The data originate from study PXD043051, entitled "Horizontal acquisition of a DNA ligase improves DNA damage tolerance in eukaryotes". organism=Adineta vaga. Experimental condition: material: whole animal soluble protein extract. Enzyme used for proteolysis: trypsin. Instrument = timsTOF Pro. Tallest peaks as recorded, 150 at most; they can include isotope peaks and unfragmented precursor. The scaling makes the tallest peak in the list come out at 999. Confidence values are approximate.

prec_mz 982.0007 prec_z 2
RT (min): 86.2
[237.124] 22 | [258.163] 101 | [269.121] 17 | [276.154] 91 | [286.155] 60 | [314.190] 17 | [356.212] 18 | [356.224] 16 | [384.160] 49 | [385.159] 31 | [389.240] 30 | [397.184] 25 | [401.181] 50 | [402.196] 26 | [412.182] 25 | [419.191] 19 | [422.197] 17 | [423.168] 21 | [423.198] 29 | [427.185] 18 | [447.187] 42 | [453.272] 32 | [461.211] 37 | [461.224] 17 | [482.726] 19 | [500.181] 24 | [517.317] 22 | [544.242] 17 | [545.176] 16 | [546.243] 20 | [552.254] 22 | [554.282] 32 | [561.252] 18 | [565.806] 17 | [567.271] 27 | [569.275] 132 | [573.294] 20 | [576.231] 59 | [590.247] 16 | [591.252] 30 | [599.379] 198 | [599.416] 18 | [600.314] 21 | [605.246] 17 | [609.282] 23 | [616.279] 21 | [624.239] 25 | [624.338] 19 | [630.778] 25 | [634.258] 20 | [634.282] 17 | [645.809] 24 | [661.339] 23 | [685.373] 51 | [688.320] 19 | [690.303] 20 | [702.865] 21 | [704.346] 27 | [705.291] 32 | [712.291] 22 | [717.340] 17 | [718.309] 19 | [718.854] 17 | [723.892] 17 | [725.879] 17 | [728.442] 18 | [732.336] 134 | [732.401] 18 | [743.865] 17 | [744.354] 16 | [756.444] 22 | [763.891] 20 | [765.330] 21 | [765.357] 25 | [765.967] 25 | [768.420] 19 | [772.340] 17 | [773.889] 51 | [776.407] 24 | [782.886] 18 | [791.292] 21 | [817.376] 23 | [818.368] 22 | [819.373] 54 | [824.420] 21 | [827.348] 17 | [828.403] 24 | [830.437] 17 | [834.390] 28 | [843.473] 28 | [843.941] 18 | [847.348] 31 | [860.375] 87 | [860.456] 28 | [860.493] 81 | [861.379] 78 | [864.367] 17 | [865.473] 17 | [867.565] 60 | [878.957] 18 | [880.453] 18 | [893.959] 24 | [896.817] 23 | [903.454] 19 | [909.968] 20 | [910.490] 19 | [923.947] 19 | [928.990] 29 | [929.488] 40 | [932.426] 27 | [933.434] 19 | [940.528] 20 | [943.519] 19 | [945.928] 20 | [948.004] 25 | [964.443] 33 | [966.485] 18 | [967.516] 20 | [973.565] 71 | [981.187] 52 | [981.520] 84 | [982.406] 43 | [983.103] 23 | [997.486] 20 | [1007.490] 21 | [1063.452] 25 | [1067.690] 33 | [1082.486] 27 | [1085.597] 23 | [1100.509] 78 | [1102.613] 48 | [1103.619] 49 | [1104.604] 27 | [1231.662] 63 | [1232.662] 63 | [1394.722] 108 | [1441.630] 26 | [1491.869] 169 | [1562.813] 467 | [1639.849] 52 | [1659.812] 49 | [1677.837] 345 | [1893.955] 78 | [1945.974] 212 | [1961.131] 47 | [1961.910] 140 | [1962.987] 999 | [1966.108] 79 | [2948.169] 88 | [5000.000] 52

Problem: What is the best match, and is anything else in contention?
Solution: WVDPAYEELNFPIIEK
Assignment confidence: confident

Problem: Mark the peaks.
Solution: 258.163: a(2), 276.154: y(2), 286.155: b(2), 389.240: y(3), 401.181: b(3), 447.187: internal DPAY, 453.272: internal PIIE, 569.275: b(5), 590.247: internal PAYEE, 599.379: y(5), 728.442: y(6)-H2O, 732.336: b(6), 843.473: y(7)-NH3, 860.493: y(7), 880.453: y(15)-NH3++, 973.565: y(8), 1085.597: y(9)-NH3, 1102.613: y(9), 1103.619: y(9) M+1, 1231.662: y(10), 1232.662: y(10) M+1, 1394.722: y(11), 1562.813: y(13), 1659.812: y(14)-H2O, 1677.837: y(14), 1962.987: precursor

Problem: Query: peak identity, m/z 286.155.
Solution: At m/z 286.155 the ion is b(2), which denotes the first 2 residues (WV), charge 1+.

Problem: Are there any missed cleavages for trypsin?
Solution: Zero missed sites.